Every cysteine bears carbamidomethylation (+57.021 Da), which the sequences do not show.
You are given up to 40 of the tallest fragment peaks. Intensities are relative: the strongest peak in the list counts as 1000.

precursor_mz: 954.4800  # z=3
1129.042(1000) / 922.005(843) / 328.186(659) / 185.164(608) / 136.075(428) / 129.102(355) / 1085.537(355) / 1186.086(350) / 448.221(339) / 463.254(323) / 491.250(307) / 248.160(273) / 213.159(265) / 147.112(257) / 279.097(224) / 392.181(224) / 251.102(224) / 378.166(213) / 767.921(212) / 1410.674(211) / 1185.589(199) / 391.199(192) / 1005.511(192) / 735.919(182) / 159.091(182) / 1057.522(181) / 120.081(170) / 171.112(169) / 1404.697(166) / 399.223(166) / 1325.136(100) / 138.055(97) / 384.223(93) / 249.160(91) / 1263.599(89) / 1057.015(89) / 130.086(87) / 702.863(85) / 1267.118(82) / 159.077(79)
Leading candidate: IVDYISGGGFSNVFPRPSYQEEAVTK isolated at M+1 (high)
Modifications: none
Theoretical neutral mass: 2859.4079 Da
Protein match: Tripeptidyl-peptidase 1 (TPP1, O14773)
Protein positions: 403-428
Taxon: Homo sapiens
Assignments: 120.081 is imm(F) | 129.102 is y1-H2O | 130.086 is y1-NH3 | 136.075 is imm(Y) | 147.112 is y1 | 171.112 is int. AV | 185.164 is a2 | 213.159 is b2 | 248.160 is y2 | 251.102 is int. SY | 279.097 is int. DY | 328.186 is b3 | 378.166 is int. VDY | 392.181 is int. DYI | 448.221 is int. FSNV | 463.254 is a4 | 491.250 is b4 | 702.863 is y12++ | 1057.015 is y19++ | 1057.522 is y19++ M+1 | 1085.537 is y20++ | 1129.042 is y21++ | 1185.589 is y22++ | 1186.086 is y22++ M+1 | 1267.118 is y23++ | 1404.697 is y12

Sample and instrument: Sample species: Homo sapiens. Experimental condition: material: urine; clinical group: healthy; extract: protein fraction (ultrafiltration retentate, digested); fraction: fraction 6; method: LC-MS/MS, Q Exactive. Peptide fragmentation: HCD.